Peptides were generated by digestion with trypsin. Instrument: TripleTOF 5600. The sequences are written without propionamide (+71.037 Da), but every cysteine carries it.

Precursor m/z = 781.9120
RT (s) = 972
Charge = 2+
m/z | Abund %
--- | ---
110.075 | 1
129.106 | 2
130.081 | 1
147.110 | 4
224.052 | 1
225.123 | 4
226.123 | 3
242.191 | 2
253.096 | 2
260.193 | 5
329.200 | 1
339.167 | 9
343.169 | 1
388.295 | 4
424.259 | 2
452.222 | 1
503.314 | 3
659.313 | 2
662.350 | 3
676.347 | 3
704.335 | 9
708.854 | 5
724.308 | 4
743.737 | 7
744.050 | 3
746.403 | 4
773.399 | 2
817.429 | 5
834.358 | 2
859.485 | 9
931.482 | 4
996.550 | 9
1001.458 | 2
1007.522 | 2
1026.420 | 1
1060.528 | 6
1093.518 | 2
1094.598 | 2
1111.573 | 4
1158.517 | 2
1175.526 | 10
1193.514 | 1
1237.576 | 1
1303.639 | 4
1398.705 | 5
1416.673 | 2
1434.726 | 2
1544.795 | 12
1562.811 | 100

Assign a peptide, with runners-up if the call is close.
[-17.0265]-QLNIDHLNEDKLK 99%

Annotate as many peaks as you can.
y_1 147.11; y_2 260.19; y_3 388.30; y_4 503.31; y_6 746.40; y_7 859.49; y_8 996.55; y_9 1111.57; b_2 225.12; b_3 339.17; b_6 704.34; b_7 817.43; b_8 931.48; b_10 1175.53; b_11 1303.64; b_12^2 708.85; b_10-NH3 1158.52; b_12-H2O 1398.71; p-NH3^2 773.40; p 1562.81

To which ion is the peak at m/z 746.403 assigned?
That's y_6 at m/z 746.403, in other words the last 6 residues (NEDKLK), charge 1+.

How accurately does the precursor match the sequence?
Referenced to the computed m/z of 781.9123, the error is -0.4 ppm.

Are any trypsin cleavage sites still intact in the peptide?
Total missed: 1 (after K11).